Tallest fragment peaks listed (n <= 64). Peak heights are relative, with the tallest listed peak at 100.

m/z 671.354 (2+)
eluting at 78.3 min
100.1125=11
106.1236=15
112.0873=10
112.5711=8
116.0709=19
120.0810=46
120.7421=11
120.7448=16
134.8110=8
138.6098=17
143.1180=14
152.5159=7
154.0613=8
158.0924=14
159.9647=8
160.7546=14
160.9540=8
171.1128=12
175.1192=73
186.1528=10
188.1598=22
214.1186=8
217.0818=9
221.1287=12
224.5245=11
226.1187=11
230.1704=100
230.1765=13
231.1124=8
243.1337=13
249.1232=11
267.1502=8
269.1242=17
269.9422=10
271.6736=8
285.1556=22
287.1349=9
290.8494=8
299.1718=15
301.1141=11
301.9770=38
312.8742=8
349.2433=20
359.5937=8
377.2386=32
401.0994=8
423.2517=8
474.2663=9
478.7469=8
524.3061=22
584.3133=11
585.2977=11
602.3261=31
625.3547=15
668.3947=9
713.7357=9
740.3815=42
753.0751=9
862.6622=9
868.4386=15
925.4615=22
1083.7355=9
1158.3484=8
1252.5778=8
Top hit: (+229.16)-FFTDQGLER, very high, 99%
Matched intensity: 50% | Backbone bonds with an ion: 7 of 8 | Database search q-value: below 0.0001 | Order not shown by the fragments: L7-E8
Fragment ions: 112.0873: immonium R-NH3, 120.0810: immonium F, 158.0924: y1-NH3, 175.1192: y1, 230.1704: cleaved tag, 287.1349: y2-NH3, 299.1718: int. QGL, 301.1141: int. DQG, 349.2433: a1, 377.2386: b1, 474.2663: y4, 524.3061: b2, 584.3133: y5-H2O, 585.2977: y5-NH3, 602.3261: y5, 625.3547: b3, 740.3815: b4, 868.4386: b5, 925.4615: b6

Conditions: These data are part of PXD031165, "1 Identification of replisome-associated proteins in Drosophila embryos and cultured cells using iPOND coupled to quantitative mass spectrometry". In terms of species, the sample is from Drosophila melanogaster. Peptides were generated by digestion with trypsin. Tandem mass spectra were obtained by HCD.